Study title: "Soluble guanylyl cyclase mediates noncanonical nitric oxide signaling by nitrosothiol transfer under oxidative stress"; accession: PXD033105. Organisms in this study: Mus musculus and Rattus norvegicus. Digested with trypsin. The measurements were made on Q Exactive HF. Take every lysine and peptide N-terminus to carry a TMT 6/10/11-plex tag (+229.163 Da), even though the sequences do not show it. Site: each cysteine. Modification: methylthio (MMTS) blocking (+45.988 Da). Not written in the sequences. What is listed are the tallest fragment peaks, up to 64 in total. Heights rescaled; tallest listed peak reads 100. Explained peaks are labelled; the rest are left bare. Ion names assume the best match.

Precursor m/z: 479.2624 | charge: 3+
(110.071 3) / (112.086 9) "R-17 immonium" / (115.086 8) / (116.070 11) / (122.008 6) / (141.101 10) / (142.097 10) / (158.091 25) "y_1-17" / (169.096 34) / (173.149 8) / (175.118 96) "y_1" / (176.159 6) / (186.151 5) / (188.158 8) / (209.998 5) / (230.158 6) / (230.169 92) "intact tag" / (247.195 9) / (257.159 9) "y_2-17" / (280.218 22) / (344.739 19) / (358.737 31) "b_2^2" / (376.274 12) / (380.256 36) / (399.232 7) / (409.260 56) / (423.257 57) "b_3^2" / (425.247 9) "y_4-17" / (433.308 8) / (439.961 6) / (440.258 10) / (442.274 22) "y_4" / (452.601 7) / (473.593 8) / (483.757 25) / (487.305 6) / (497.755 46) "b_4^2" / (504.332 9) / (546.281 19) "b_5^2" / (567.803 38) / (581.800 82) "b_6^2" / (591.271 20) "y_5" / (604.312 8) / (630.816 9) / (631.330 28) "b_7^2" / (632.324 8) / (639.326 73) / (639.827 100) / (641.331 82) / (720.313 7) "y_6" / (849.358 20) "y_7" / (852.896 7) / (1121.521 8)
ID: KEECPAVR
How sure: 0.99
PTMs: only the fixed ones
Molecular formula: C55[13C]8H108N14[15N]2O17S2
Monoisotopic mass: 1434.7729 Da
Precursor error: -5.2 ppm
Explained intensity: 45%
Cleavages seen: 7 of 7
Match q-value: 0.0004
Measured neutral mass: 1434.765 Da